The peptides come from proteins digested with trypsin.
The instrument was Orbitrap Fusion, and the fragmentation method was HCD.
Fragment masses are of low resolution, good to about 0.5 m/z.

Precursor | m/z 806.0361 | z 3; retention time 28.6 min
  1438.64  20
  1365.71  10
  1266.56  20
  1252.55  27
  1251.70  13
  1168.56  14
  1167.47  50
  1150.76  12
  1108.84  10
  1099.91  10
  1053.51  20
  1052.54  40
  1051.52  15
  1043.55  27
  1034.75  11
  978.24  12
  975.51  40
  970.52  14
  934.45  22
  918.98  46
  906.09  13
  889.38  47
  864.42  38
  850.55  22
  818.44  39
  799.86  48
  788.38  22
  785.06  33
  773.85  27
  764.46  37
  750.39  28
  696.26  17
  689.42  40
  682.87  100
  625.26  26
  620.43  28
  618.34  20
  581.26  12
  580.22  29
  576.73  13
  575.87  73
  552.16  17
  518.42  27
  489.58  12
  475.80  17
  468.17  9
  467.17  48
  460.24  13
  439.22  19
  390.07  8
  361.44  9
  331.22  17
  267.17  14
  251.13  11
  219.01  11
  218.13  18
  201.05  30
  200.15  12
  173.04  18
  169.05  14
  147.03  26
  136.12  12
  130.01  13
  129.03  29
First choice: AEEHISSSHGDVDYAQ[+0.9840]ASAELAK
Confidence in the match: 99%
Close rivals: nothing close
Mods: deamidation on Q16; Mass error: +1.6 ppm; Share of listed intensity explained: 70%; Bond coverage: 17 of 22; Observed mass: 2415.086 Da; Order not fixed by the main ion series: A1-E2, E3-H4, S18-A19
Annotated peaks:
  1438.64  20 (y14)
  1365.71  10 (none)
  1266.56  20 (y12)
  1252.55  27 (none)
  1251.70  13 (none)
  1168.56  14 (y11+i)
  1167.47  50 (y11)
  1150.76  12 (none)
  1108.84  10 (y21^2)
  1099.91  10 (none)
  1053.51  20 (y10+i)
  1052.54  40 (y10)
  1051.52  15 (none)
  1043.55  27 (b20^2)
  1034.75  11 (none)
  978.24  12 (none)
  975.51  40 (y19^2)
  970.52  14 (none)
  934.45  22 (b18-H2O^2)
  918.98  46 (y18^2)
  906.09  13 (none)
  889.38  47 (y9)
  864.42  38 (b16^2)
  850.55  22 (none)
  818.44  39 (y8)
  799.86  48 (b15^2)
  788.38  22 (y15^2)
  785.06  33 (none)
  773.85  27 (none)
  764.46  37 (b14^2)
  750.39  28 (none)
  696.26  17 (b20^3 or y20^3)
  689.42  40 (y7)
  682.87  100 (b13^2)
  625.26  26 (none)
  620.43  28 (none)
  618.34  20 (y6)
  581.26  12 (b5+i)
  580.22  29 (b5)
  576.73  13 (none)
  575.87  73 (b11^2)
  552.16  17 (none)
  518.42  27 (b10^2)
  489.58  12 (none)
  475.80  17 (none)
  468.17  9 (b4+i)
  467.17  48 (b4)
  460.24  13 (y4)
  439.22  19 (none)
  390.07  8 (none)
  361.44  9 (none)
  331.22  17 (y3)
  267.17  14 (none)
  251.13  11 (none)
  219.01  11 (none)
  218.13  18 (y2)
  201.05  30 (b2)
  200.15  12 (y2-H2O)
  173.04  18 (a2)
  169.05  14 (none)
  147.03  26 (y1)
  136.12  12 (immonium Y)
  130.01  13 (none)
  129.03  29 (y1-H2O)